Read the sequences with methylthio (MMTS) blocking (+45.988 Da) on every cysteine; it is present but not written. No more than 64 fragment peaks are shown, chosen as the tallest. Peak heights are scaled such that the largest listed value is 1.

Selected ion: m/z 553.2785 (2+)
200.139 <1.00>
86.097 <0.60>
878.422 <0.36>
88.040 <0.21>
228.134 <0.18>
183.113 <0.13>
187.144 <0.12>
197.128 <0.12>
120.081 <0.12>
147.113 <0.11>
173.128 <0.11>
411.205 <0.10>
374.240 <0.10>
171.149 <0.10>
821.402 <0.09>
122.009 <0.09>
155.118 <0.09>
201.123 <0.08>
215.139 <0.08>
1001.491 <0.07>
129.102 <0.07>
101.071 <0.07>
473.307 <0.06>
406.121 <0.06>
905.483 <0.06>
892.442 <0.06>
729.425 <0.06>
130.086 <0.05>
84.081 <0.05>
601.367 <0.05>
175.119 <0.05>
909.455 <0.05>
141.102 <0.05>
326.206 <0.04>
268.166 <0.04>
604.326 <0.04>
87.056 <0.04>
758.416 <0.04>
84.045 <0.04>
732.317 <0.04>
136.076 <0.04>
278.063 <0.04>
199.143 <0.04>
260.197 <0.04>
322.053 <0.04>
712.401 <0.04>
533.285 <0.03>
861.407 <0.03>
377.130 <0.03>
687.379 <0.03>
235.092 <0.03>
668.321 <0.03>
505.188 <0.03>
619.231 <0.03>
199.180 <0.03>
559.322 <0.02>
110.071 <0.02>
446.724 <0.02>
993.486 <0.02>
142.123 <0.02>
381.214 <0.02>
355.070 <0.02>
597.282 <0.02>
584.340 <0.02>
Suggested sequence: NICQQVNIK, 99%
Chemical formula: C45H80N14O14S2 | Calculated mass: 1104.5420 Da | Bonds covered: 7 of 8 | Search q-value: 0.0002 | Protein: Eukaryotic translation initiation factor 3 subunit A (EIF3A, Q14152) | Protein positions: 76-84 | Taxon: Homo sapiens | Neutral mass: 1104.542 Da
Matched peaks: 200.139 a(2) | 86.097 imm L/I | 878.422 y(7) | 228.134 b(2) | 147.113 y(1) | 374.240 y(3) | 129.102 y(1)-18 | 101.071 imm Q | 473.307 y(4) | 406.121 int(CQQ) | 729.425 y(6) | 130.086 y(1)-17 | 84.081 imm K-17 | 601.367 y(5) | 87.056 a(1) | 84.045 imm Q-17 | 732.317 b(6) | 278.063 int(CQ) | 260.197 y(2) | 712.401 y(6)-17 | 377.130 b(3) | 505.188 b(4) | 584.340 y(5)-17
Likely interfering peptide: LTAPEDVFSK/2 at m/z 553.79, with 215.139 b(2) | 381.214 y(3) | 821.402 y(7) | 892.442 y(8) | 993.486 y(9)

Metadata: Sample organism: Homo sapiens. Sample conditions: strain: HEK293T; material: cells (anti-FLAG immunoprecipitate); treatment: empty vector control; time: 48 h after transfection; extract: glycine eluate, trypsin digest. The digestion used trypsin. Measured on Q Exactive (HCD).